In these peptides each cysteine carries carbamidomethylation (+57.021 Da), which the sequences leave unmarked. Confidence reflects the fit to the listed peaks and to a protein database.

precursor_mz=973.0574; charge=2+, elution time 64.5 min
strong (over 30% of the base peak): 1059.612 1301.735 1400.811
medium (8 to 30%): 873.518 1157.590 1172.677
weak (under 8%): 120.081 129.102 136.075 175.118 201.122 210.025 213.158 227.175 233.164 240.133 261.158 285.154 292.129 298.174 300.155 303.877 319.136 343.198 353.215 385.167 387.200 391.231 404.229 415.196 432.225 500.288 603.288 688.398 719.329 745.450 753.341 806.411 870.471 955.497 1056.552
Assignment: IGNFLVELSVQGSVLLTR - 99%
PTMs: none | Chemical formula: C88H149N23O26 | Mass error: -2.1 ppm | Explained intensity: 80% | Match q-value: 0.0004 | Precursor neutral mass: 1944.100 Da | Residues whose order the peaks leave open: I1-N3, S9-V10, G12-T17
Assignments: 175.118 y1 +R, 745.450 y7, 873.518 y8 +Q, 1059.612 y10 +SV, 1172.677 y11 +L, 1301.735 y12 +E, 1400.811 y13 +V, 285.154 b3 +IGN, 432.225 b4 +F, 415.196 b4-NH3, 404.229 a4, 201.122 int LS, 213.158 int LV, 227.175 int LL, 233.164 int FL-CO, 261.158 int FL, 319.136 int GNF, 120.081 immonium F

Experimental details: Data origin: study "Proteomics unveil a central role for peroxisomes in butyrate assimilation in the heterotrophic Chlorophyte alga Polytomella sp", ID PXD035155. Organism of origin: Polytomella sp. SAG 198.80. Recorded for this sample: strain: SAG 198.80; material: cells; medium: HBP medium with butyrate (1 gC/L); time: exponential growth phase. Proteins were digested with trypsin. These spectra were measured on Q Exactive HF.